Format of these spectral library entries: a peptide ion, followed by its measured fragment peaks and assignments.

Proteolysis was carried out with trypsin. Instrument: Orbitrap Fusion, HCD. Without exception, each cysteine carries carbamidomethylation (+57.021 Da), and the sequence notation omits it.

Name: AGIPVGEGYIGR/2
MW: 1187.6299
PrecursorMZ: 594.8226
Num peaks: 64
110.071 5
113.071 5
120.081 15
129.102 4
136.075 10 imm. Y
143.118 55
147.112 5
169.133 53
171.112 50
173.464 27
175.118 13 y(1)
179.048 4
185.164 16
197.128 33
201.123 6
213.159 6
215.138 4
239.175 9
242.149 11 b(3)
253.130 5
254.150 6 internal PVG
255.144 5
272.171 12
284.197 8
298.176 4
303.177 42
313.223 5
341.218 19
345.224 5 y(3)
355.069 5
372.155 7
383.193 6 internal PVGE
385.206 5
399.224 7
442.276 25
474.250 100 y(9)++
508.769 6
519.251 16
523.265 5
565.308 18 y(5)
570.335 17
618.319 14
671.382 28
694.349 7 y(6)
700.338 7
700.397 9
733.346 29
736.355 6
737.358 15
751.371 86 y(7)
771.381 4
832.413 6
846.428 12
850.439 28 y(8)
903.449 48
906.458 14
907.461 29
947.490 68 y(9)
979.480 11
1000.447 8
1002.449 4
1003.452 5
1016.532 17
1020.547 8
Estimated probability: 99%

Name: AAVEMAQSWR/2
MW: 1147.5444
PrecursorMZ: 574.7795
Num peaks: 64
110.071 39
115.086 19 a(2)
120.080 81
129.102 89
130.086 41
136.075 94
143.081 24 b(2)
143.117 53
147.112 65
155.081 14
157.133 24
159.076 19
166.086 15
171.112 21
171.149 18
173.092 19
173.128 51
173.466 24
175.118 48 y(1)
183.149 16
185.128 15
185.164 48
186.123 16
187.071 18
187.107 14
187.144 21
197.128 30
199.180 24
201.087 17
201.123 64
203.102 36
212.103 14
213.159 25
215.138 28
227.175 19
228.134 18
229.118 42
231.097 36
233.131 14
234.144 24
235.107 17
240.134 17
242.149 25 b(3)
246.181 14
263.102 42
265.118 17
300.155 14
334.139 51
358.208 24
381.213 14
448.229 20 y(3)
572.394 15
583.271 17
647.325 48 y(5)
659.271 14
716.350 100
729.403 17
778.365 68 y(6)
844.382 15
903.488 17
907.408 75 y(7)
919.425 21
1006.477 18 y(8)
1021.590 14
Estimated probability: 99%

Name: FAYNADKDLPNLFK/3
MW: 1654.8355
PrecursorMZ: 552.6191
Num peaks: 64
136.076 67 imm. Y
143.118 13
147.112 35 y(1)
159.091 9
171.113 41
173.128 16
173.458 18
173.468 13
175.119 10
185.164 29
191.117 100 a(2)
199.180 13
201.123 16
207.112 17
212.102 13
213.159 10
219.112 38 b(2)
225.159 18
226.118 10
227.175 10
229.118 10
233.092 9
233.164 18
235.107 12
242.150 11
261.159 18 y(4)++
262.139 18
270.181 43
278.113 24
294.181 38 y(2)
295.165 9
309.684 8 y(5)++
325.186 13 internal LPN
343.161 9
349.150 13 internal AYN
375.224 11
407.264 9 y(3)
581.319 8
590.317 12
602.349 12
618.359 54 y(5)
622.373 12
637.838 15 y(11)++
638.341 15 y(11)++ isotope
639.847 14
717.376 34
719.372 33 y(12)++
721.384 56
725.402 10
731.445 18 y(6)
754.888 20 y(13)++
756.895 30
830.459 42
833.469 13
834.472 49
838.485 16
846.470 22 y(7)
929.525 11
933.540 13
974.561 10 y(8)
986.546 46
990.561 56
994.575 19
1089.589 10 y(9)
Estimated probability: 99%

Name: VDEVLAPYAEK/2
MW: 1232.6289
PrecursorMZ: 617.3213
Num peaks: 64
120.081 37
129.102 46 y(1)-H2O
130.086 24 y(1)-NH3
133.043 18
136.076 82 imm. Y
143.118 32
147.113 39 y(1)
157.133 12
159.076 15
159.113 26
169.097 9
169.133 12
171.076 11
171.113 11
173.128 100
173.467 14
175.119 30
183.113 10
185.092 11
185.128 10
185.165 42
187.107 21 a(2)
187.144 26
193.097 10
197.128 14
199.180 32
201.123 43
213.160 15
215.102 21 b(2)
215.139 24
217.082 14
218.150 13
219.149 11
227.175 12
229.118 11
240.098 17
240.134 12
245.077 17
249.160 13
258.145 14 y(2)-H2O
262.086 10
288.119 10
344.145 31 b(3)
373.208 15
462.231 10
563.278 39
598.265 15
606.335 19
606.836 19
607.309 29 y(5)
647.339 12
676.358 14
678.347 26 y(6)
688.423 12
704.368 16
768.370 29
791.429 31 y(7)
805.420 14
830.462 12
869.419 24
872.445 11
965.449 26
1003.466 13
1029.448 34
Estimated probability: 99%

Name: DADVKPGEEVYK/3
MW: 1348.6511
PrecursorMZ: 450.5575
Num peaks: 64
119.049 5
120.081 31
129.066 11
129.102 100 y(1)-H2O
130.086 22 y(1)-NH3
131.082 5
133.043 23
136.076 30 imm. Y
141.066 12
143.118 5
145.097 6
147.113 35 y(1)
157.061 8
157.134 4
159.076 55 a(2)
163.090 5
173.092 4
173.128 6
175.053 5
175.119 7
183.113 4
187.071 14 b(2)
187.107 25
197.128 4
199.180 6
201.123 9
203.048 7
207.113 4
215.139 4
218.150 9
220.075 24
228.171 5
230.059 4
248.070 12
275.171 37
277.118 5
284.124 5 internal PGE
310.176 13 y(2)
374.240 30
377.128 6
395.138 4
409.245 4 y(3)
411.206 6 y(7)++
413.167 8 internal PGEE
440.206 6
442.712 5
475.253 11 y(8)++
485.272 5
503.282 15
508.299 11
512.235 8 b(5)-NH3
538.288 4 y(4)
582.300 5 y(10)++
584.312 5
650.351 25
655.367 22
724.352 4 y(6)
737.383 20
742.398 16
801.414 4
803.394 4 y(7)-H2O
821.403 59 y(7)
826.419 10
949.497 4 y(8)
Estimated probability: 99%